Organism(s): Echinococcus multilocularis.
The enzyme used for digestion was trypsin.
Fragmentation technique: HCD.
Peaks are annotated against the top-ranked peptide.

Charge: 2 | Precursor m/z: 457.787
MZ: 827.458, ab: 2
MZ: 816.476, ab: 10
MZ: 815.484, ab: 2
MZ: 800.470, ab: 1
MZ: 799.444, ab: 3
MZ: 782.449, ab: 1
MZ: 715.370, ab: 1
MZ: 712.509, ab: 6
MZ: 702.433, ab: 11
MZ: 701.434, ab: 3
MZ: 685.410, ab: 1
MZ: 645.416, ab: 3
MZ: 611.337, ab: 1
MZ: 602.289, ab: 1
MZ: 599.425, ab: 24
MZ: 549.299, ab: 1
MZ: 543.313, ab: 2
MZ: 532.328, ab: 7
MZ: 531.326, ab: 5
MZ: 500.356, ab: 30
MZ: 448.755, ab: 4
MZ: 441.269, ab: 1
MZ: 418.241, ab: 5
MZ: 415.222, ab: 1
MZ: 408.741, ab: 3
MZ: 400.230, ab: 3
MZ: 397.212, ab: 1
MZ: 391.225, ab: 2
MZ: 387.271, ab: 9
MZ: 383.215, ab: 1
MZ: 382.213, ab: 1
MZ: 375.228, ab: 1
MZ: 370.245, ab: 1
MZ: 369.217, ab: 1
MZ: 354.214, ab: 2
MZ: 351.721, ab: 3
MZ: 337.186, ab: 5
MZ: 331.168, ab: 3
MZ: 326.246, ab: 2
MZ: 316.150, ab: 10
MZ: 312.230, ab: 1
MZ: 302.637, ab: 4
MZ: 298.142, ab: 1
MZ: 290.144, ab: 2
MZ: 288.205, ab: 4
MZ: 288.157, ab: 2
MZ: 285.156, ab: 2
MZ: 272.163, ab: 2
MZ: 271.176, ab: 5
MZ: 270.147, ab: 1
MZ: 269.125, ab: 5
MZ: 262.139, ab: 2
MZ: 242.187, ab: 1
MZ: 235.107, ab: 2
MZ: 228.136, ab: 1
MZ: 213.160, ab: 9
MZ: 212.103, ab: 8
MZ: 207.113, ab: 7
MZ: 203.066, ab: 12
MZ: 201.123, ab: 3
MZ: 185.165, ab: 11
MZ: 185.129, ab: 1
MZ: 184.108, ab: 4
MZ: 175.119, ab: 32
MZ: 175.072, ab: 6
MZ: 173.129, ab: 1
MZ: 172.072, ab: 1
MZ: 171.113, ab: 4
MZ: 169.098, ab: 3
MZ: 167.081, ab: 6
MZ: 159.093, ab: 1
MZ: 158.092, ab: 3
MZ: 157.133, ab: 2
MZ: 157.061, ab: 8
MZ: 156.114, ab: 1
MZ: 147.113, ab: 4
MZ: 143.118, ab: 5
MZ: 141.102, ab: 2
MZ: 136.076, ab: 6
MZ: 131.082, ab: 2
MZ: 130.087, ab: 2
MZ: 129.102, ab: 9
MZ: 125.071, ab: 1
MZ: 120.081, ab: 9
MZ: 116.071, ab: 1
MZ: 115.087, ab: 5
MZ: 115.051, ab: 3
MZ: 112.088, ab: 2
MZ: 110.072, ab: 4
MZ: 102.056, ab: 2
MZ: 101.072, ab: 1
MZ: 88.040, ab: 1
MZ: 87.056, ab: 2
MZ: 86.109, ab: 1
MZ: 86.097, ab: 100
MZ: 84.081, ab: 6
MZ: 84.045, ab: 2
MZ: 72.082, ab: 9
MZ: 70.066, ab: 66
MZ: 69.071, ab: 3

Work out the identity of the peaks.
86.10: Imm-L/I
175.12: y1+
500.36: y4+
599.43: y5+
203.07: b2+
185.17: int. IV-CO
316.15: b3+
213.16: int. IV
72.08: Imm-V
387.27: y3+
175.07: a2+
712.51: y6+
271.18: y2-NH3+
288.21: y2+
158.09: y1-NH3+
112.09: Imm-R-NH3
326.25: int. IVL
288.16: a3+
312.23: int. VLV
397.21: b4-H2O+
370.25: y3-NH3+
88.04: Imm-D
415.22: b4+
441.27: int. DIVL
298.14: b3-H2O+

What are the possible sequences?
SDIVLVIR, 99%

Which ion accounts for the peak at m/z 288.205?
Ion: y2+. m/z: 288.205. Corresponds to the last 2 residues (IR), charge 1+.